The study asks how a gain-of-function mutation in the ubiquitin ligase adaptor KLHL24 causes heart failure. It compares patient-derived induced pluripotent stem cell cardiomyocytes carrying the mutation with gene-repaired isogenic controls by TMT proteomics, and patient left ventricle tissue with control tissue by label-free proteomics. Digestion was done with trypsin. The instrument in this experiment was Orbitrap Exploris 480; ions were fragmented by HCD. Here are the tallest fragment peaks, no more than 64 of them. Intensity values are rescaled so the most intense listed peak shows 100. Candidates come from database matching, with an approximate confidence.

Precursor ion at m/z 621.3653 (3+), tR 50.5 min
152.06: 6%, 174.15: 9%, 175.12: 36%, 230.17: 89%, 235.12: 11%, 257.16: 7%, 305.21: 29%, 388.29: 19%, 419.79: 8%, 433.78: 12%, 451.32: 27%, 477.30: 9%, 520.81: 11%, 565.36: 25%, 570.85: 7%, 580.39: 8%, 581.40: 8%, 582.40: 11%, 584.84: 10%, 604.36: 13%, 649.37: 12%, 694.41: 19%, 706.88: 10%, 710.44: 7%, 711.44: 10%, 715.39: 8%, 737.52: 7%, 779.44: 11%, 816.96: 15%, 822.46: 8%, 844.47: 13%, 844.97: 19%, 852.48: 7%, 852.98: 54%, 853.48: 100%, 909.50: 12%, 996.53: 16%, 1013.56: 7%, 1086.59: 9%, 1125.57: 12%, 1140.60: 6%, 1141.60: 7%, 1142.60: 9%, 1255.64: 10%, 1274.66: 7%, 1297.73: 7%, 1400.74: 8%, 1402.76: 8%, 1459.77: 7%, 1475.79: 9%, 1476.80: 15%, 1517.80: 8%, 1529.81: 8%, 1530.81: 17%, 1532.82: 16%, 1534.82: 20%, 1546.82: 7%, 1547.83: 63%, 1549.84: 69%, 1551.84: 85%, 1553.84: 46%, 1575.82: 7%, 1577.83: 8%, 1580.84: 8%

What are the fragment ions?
{"451.32": "y1 +K[+304.2071]", "565.36": "y2 +N", "694.41": "y3 +E", "822.46": "y4 +Q", "909.50": "y5 +S", "996.53": "y6 +S", "1125.57": "y7 +E", "737.52": "b1 +[+304.2071]-K[+304.2071]", "433.78": "b2^2 +E", "477.30": "b3^2 +S", "520.81": "b4^2 +S", "584.84": "b5^2 +Q", "1297.73": "b6 +E", "649.37": "b6^2", "305.21": "tag ion"}

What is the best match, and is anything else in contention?
1) [+304.2071]-K[+304.2071]ESSQENK[+304.2071] (confidence 99%)

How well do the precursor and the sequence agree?
The calculated value is m/z 621.3648, and the resulting error is +0.7 ppm.

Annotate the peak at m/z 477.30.
The peak at m/z 477.30 comes from b3^2, that is, the first 3 residues (KES), charge 2+.

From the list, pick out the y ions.
y1, y2, y3, y4, y5, y6 and y7.